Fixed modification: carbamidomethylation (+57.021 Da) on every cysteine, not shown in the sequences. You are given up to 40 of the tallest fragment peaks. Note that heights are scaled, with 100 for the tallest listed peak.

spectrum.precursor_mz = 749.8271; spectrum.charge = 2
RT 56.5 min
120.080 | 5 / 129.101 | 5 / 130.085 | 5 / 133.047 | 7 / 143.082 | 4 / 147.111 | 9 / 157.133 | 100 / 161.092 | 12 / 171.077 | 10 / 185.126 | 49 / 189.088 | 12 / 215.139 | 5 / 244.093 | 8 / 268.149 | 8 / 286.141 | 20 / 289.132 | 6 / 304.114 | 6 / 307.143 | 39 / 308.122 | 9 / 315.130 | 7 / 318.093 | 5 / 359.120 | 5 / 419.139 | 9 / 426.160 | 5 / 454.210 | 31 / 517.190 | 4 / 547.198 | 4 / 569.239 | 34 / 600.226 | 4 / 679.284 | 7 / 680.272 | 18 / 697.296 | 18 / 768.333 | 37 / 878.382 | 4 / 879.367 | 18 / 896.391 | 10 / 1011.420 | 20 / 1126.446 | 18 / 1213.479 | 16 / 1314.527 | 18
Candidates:
  AITSDDQAQDFCK (prob. 99%)
Calculated monoisotopic mass: 1497.6406 Da | Precursor mass error: -0.6 ppm | Matched intensity: 89% | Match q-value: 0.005 | Residues the ladder does not order: A1-I2
Peak identities:
* 147.111 = y1
* 307.143 = y2
* 454.210 = y3
* 569.239 = y4
* 697.296 = y5
* 768.333 = y6
* 896.391 = y7
* 1011.420 = y8
* 1126.446 = y9
* 1213.479 = y10
* 1314.527 = y11
* 185.126 = b2
* 129.101 = y1-H2O
* 130.085 = y1-NH3
* 289.132 = y2-H2O
* 679.284 = y5-H2O
* 680.272 = y5-NH3
* 878.382 = y7-H2O
* 879.367 = y7-NH3
* 157.133 = a2
* 161.092 = internal TS-CO
* 171.077 = internal TS-H2O
* 189.088 = internal TS
* 215.139 = internal IT
* 244.093 = internal DQ
* 304.114 = internal TSD
* 315.130 = internal DQA
* 318.093 = internal SDD
* 359.120 = internal DDQ
* 419.139 = internal TSDD
* 120.080 = Imm-F

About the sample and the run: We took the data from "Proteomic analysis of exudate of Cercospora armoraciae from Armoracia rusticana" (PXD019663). Sample source (organism): Cercospora armoraciae. Proteins were subjected to digestion with trypsin. The peptides were measured on Orbitrap Fusion Lumos.